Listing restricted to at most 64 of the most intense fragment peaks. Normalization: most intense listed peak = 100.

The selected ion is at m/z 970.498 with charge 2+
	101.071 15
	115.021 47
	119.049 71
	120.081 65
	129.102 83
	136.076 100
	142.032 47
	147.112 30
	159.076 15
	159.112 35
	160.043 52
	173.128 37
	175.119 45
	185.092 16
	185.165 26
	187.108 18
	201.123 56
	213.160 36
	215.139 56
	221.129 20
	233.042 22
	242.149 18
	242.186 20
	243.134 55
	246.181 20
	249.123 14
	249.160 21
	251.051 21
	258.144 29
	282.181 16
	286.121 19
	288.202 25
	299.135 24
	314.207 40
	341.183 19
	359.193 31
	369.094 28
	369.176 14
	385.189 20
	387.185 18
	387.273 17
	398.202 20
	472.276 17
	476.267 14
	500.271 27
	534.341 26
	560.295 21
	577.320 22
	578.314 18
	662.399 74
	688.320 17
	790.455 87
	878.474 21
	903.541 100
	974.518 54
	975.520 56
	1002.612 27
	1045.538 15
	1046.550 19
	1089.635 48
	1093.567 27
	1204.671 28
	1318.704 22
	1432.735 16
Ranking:
  SVYGTNNDSVIQGAFVIR, secure
Explained intensity: 35%
Bonds covered: 13 of 17
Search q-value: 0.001
Taxon: Neurospora crassa
Observed mass: 1938.981 Da
Termini: one end was not made by the enzyme
Order taken from the database: S1-V2, Y3-T5, G13-A14
Labelled peaks: 175.119 (y1) | 288.202 (y2) | 387.273 (y3) | 534.341 (y4) | 662.399 (y6) | 790.455 (y7) | 903.541 (y8) | 1002.612 (y9) | 1089.635 (y10) | 1204.671 (y11) | 1318.704 (y12) | 1432.735 (y13) | 187.108 (b2) | 159.112 (a2) | 101.071 (imm(Q)) | 120.081 (imm(F)) | 136.076 (imm(Y))

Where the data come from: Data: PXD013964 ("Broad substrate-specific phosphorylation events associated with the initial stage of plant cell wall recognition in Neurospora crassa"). Source organism: Neurospora crassa. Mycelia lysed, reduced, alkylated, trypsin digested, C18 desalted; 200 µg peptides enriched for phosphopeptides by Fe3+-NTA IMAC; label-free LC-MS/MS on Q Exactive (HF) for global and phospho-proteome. The sample: strain: FGSC 2489; genotype: wild type; medium: Vogel's salts, pre-grown on 2% sucrose; treatment: glucomannodextrins; dose: 2 mM; time: 2 minute. The digestion used trypsin.